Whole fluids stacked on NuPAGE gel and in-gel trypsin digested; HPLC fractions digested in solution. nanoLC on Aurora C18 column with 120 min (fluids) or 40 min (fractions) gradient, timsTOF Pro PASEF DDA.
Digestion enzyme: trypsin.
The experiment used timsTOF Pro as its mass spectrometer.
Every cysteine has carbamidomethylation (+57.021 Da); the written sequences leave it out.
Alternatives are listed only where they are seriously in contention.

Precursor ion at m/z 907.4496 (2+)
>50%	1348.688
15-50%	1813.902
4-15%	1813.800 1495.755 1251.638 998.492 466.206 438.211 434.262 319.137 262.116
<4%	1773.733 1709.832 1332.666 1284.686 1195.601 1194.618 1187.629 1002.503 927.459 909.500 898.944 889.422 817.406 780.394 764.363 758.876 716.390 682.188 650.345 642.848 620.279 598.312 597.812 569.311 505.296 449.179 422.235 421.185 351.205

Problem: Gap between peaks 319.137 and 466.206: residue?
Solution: Peak-to-peak difference 147.069; matches phenylalanine (F), residue mass 147.068.

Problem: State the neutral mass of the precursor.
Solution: (m/z − 1.00728) × 2 = 1812.885 Da.

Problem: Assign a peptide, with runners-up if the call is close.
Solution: NFGFPGPVAFQM[Oxidation]ASLSK (almost certain)

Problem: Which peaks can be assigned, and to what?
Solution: y13 (1348.688), b3 (319.137), y14 (1495.755), b2 (262.116), y9 (998.492), a4 (438.211), y12 (1251.638), y4 (434.262), b4 (466.206), y13-CH4SO (1284.686), y11 (1194.618), y7 (780.394), y11^2 M+1 (598.312), prec-NH3^2 (898.944), y8 (927.459), y11^2 (597.812), y7-CH4SO (716.390), y5 (505.296), int(PGPVA) (422.235), b4-NH3 (449.179), int(PGPVAF) (569.311), b6 (620.279)

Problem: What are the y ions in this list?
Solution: y4, y5, y7, y8, y9, y11, y12, y13 and y14.

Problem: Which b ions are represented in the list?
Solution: b2, b3, b4 and b6.

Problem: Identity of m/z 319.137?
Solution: m/z 319.137 = b3; the first 3 residues (NFG), charge 1+.